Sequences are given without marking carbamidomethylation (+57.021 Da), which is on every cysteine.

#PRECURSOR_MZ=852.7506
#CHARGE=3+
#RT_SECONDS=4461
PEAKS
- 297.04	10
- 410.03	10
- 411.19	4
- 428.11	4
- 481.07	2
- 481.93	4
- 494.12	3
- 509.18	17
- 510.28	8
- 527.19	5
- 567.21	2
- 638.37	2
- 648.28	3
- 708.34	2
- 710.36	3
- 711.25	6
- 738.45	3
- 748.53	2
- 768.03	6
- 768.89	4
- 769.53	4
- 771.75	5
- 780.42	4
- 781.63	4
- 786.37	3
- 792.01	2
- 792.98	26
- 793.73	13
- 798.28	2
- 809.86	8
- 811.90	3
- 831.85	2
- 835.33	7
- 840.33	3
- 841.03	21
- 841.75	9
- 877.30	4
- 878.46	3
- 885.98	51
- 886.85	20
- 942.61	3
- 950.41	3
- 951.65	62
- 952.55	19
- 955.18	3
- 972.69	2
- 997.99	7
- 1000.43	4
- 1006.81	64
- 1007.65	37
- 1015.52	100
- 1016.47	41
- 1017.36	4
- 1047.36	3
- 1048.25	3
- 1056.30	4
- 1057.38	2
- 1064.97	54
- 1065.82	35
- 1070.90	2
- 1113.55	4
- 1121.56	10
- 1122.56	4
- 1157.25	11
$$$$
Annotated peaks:
y6+: 711.25
y7+ +S: 798.28
y9+ +AM: 1000.43
y10+ +L: 1113.55
y15++: 792.98
y17++ +AD: 885.98
y18++ +M: 951.65
y19++ +Q: 1015.52
y20++ +V: 1064.97
y21++ +L: 1121.56
y22++ +A: 1157.25
y23+++ +N: 809.86
b4+: 428.11
b5+ +V: 527.19
b7+ +QM: 786.37
y7-H2O+: 780.42
b3-H2O+: 297.04
b5-H2O+: 509.18
b6-NH3+: 638.37
y16-H2O++ or y16-NH3++: 841.75
b5-H2O+ isotope: 510.28
Potential peptides:
  ENALVQMADGSQAQLAMSHLNGHK[+6.0201] - 99%
Modifications: a heavy SILAC label on K24
Intensity explained: 52%
Bonds covered: 12 of 23
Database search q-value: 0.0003
Organism: Mus musculus

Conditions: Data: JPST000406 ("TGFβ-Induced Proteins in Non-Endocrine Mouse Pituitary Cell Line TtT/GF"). Sample organism: Mus musculus. Experimental condition: strain: TtT/GF; material: cultured cells; silac mix: vehicle (light) and TGFβ (heavy); fraction: fraction 13. The proteins were cleaved with trypsin. Which instrument? LTQ Orbitrap. Fragment masses are of low resolution, good to about 0.5 m/z.